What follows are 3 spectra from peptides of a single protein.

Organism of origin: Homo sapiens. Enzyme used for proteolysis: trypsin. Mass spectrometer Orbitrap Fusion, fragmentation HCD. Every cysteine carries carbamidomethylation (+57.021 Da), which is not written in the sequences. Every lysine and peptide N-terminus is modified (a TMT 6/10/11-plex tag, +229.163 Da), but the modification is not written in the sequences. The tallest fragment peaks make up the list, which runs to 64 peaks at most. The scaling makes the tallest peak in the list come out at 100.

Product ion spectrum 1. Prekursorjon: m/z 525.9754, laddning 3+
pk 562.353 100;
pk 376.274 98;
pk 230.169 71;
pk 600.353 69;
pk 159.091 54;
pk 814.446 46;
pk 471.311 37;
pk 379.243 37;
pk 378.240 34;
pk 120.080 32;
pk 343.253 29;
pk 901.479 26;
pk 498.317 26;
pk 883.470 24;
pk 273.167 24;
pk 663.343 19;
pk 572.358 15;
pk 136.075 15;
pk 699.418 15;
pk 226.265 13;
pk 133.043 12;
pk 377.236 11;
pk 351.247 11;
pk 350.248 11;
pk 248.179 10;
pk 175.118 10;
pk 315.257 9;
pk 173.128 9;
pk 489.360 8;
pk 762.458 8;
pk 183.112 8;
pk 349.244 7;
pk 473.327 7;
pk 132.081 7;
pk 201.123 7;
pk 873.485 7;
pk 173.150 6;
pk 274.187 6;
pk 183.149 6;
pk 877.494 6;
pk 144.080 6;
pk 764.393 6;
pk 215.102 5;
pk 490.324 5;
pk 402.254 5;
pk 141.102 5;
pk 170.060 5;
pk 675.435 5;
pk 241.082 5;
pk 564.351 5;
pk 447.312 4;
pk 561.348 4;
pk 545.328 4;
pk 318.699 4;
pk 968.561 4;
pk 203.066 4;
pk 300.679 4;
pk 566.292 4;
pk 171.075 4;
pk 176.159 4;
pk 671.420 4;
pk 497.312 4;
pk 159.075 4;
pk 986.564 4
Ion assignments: y1 376.274, y2 562.353, y3 675.435, y5 877.494, b1 343.253, b2 471.311, b3 600.353, b4 699.418, b5 814.446, b6 901.479, y2-NH3 545.328, y2-NH3²⁺ 273.167, b6-H2O 883.470, a1 315.257, a3 572.358, a6 873.485, SL-CO internal 173.128, SL-H2O internal 183.112, SL internal 201.123, DS internal 203.066, VD internal 215.102, imm(W) 159.091, intact tag 230.169
ID: LQEVDSLWK
Confidence: very strong

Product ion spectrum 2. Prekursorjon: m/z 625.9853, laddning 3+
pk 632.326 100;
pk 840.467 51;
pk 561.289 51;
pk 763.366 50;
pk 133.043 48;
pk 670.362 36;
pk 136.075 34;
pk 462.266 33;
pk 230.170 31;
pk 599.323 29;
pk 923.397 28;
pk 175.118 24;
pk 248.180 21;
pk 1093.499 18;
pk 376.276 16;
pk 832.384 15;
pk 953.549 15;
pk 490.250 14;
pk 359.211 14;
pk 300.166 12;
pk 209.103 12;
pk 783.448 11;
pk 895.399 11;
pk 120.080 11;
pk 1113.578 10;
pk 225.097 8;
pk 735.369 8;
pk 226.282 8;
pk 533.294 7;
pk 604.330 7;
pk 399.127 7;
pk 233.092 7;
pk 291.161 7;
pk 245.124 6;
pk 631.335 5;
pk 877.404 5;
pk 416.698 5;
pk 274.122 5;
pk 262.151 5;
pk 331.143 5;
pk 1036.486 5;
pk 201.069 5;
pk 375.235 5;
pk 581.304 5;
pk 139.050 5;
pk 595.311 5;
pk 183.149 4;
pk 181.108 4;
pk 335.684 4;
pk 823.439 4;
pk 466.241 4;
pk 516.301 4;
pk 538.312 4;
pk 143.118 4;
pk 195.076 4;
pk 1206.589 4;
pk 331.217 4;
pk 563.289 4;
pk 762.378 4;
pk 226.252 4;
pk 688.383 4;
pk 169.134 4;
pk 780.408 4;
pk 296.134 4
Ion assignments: y1 175.118, y2 262.151, y3 375.235, y4 462.266, y5 599.323, y5²⁺ 300.166, y6 670.362, y6²⁺ 335.684, y7 783.448, y8 840.467, y9 953.549, y10 1113.578, b1 359.211, b2 490.250, b3 561.289, b4 632.326, b5 763.366, b6 923.397, b7 1036.486, b8 1093.499, b9 1206.589, y2-NH3 245.124, y5-H2O²⁺ 291.161, y8-NH3 823.439, a1 331.217, a3 533.294, a4 604.330, a5 735.369, a6 895.399, AH-CO internal 181.108, AH internal 209.103, HS internal 225.097, CL internal 274.122, AHS internal 296.134, CLG internal 331.143, imm(C(cam)) 133.043, intact tag 230.170
ID: EMAAMCLGLAHSLSR
Confidence: very strong

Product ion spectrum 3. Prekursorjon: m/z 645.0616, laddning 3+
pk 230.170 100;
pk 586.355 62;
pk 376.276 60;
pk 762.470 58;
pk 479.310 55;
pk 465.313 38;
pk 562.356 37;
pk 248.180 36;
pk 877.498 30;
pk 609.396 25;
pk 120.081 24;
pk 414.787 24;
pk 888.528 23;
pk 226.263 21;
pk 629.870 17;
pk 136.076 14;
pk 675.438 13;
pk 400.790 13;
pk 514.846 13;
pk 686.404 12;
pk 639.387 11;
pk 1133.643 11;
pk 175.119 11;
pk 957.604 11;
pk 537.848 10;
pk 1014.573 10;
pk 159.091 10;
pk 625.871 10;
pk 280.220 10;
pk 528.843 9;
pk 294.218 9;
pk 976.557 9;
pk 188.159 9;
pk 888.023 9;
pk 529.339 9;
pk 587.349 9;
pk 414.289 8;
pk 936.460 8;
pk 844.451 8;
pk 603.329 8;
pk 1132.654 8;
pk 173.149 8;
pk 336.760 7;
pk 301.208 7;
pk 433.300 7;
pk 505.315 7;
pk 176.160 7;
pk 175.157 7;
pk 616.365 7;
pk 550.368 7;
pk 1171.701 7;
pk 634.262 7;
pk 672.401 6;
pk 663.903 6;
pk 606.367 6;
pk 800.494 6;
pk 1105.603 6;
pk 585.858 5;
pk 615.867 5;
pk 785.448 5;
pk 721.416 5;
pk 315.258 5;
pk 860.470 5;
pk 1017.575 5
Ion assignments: y1 376.276, y2 562.356, y3 675.438, y4 762.470, y5 877.498, y6 976.557, y7 1105.603, b1²⁺ 294.218, b3²⁺ 414.787, b4 957.604, b4²⁺ 479.310, b5²⁺ 528.843, b6 1171.701, b6²⁺ 586.355, b7²⁺ 629.870, b8²⁺ 686.404, y5-NH3 860.470, prec-NH3³⁺ 639.387, imm(W) 159.091, intact tag 230.170
ID: KLQEVDSLWK
Confidence: very strong

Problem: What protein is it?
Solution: Nucleolar protein 58 (NOP58, Q9Y2X3).

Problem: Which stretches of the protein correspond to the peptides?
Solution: KLQEVDSLWK (21-30), LQEVDSLWK (22-30), EMAAMCLGLAHSLSR (134-148).

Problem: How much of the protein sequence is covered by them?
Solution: They cover 5% of the protein, 25 of its 529 residues.